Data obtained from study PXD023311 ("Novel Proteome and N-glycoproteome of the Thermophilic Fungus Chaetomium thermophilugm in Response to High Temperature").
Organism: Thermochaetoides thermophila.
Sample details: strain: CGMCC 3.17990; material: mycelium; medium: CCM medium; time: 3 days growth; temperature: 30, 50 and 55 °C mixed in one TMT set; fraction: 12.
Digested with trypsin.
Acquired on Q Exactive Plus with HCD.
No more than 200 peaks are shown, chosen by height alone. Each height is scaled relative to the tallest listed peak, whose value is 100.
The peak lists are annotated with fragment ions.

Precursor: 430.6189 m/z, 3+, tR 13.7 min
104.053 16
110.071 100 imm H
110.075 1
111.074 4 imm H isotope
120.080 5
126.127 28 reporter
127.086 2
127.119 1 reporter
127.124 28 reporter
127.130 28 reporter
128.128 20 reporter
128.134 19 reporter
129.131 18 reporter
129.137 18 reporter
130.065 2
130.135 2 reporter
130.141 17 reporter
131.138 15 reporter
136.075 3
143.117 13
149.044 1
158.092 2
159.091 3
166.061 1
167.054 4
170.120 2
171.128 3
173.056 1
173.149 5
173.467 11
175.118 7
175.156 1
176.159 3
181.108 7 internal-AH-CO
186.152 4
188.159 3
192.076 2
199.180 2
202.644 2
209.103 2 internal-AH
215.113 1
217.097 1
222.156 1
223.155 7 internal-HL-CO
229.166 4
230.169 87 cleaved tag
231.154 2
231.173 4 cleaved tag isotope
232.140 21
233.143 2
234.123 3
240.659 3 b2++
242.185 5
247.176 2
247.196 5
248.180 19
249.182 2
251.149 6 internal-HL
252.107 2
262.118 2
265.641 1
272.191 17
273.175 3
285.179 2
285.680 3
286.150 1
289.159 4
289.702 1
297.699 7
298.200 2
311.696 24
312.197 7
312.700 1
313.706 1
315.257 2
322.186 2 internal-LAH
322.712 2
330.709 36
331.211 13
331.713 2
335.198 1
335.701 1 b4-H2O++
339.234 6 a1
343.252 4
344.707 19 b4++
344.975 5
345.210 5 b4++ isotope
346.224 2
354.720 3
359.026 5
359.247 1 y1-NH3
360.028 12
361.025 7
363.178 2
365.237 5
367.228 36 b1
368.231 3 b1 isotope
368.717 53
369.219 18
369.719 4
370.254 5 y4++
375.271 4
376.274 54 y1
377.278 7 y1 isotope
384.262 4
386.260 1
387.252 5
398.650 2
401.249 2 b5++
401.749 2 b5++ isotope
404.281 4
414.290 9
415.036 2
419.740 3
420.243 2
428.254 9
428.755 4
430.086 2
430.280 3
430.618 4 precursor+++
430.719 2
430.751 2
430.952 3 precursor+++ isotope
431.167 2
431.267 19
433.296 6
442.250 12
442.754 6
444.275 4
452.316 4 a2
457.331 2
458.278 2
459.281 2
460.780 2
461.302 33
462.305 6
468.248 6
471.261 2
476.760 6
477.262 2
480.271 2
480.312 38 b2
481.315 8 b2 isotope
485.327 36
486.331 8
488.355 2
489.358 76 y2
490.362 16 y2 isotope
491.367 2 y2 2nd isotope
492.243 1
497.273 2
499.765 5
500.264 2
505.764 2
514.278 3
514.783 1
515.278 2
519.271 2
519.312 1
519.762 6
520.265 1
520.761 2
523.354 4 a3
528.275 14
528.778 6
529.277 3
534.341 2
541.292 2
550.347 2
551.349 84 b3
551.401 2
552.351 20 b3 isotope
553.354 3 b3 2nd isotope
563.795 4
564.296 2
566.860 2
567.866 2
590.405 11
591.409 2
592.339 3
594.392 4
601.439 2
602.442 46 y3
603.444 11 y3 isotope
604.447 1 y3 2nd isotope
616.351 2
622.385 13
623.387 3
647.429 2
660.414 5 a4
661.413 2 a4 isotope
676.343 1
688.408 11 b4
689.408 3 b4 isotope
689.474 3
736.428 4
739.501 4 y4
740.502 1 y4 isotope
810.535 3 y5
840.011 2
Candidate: (tmt)-HLAHLLK(tmt)
Certainty: almost certain
Also possible: none
Mods: a TMT 6/10/11-plex tag on the N-terminus and a TMT 6/10/11-plex tag on K7; Elemental formula: C55[13C]8H106N14[15N]2O12; Calculated monoisotopic mass: 1288.8385 Da; Precursor mass error: -2.8 ppm; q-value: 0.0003; Taxon: Chaetomium thermophilum; Observed mass: 1288.835 Da; Residues whose order the peaks leave open: none